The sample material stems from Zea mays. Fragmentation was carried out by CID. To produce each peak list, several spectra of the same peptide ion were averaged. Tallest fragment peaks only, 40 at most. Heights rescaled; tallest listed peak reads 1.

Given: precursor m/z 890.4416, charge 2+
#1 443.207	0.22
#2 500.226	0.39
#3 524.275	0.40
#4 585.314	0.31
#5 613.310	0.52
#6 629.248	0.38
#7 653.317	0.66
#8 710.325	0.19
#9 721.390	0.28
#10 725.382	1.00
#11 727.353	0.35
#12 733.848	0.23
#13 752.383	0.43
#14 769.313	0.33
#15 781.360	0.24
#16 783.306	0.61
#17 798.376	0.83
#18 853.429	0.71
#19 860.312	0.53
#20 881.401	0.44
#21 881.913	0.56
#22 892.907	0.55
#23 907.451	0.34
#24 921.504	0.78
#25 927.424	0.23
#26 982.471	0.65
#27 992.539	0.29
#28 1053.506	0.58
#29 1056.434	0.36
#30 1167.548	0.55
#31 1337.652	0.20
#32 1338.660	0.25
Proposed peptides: {"AIEEGLNAETVESYVR": "99%"}
Chemical formula: C76H122N20O29
Monoisotopic mass: 1778.8687 Da
Share of listed intensity explained: 53%
Order not shown by the fragments: A1-E3, S13-R16
What each peak is: y7 853.429 | y5 653.317 | y8 982.471 | y9 1053.506 | precursor-NH3++ 881.913 | y10 1167.548 | b6 613.310 | y6 752.383 | y4 524.275 | b5 500.226 | b7 727.353 | a6 585.314 | y12 isotope 1338.660 | b8-NH3 781.360 | b9 927.424 | y13++ 733.848 | b4 443.207 | y12 1337.652 | b7-NH3 710.325